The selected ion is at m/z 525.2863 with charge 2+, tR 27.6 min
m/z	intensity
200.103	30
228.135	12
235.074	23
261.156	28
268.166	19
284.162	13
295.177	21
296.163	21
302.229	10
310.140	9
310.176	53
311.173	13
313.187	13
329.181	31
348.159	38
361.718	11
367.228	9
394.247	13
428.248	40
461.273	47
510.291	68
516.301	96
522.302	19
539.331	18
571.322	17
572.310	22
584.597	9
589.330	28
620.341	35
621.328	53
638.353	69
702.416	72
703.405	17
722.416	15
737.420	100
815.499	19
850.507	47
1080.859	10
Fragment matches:
261.16 → y3 +GGK
461.27 → y4 +K[+72.0211]
589.33 → y5 +Q
702.42 → y6 +L
815.50 → y7 +I
235.07 → b2 +M[+15.9949]S
348.16 → b3 +I
572.31 → y5-17
284.16 → b3-64
Best hit: M[+15.9949]SILQK[+72.0211]GGK (prob. 75%) or other (prob. 25%)

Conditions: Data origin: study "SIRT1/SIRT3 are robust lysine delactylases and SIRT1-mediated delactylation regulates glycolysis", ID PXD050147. Sample from Homo sapiens. Sample conditions: strain: HepG2; material: cells; health: hepatoblastoma; genotype: wild type; extract: lysine lactylation peptide enrichment (pan anti-Kla). The protease here was trypsin. Instrument: Q Exactive HF; fragmentation: HCD.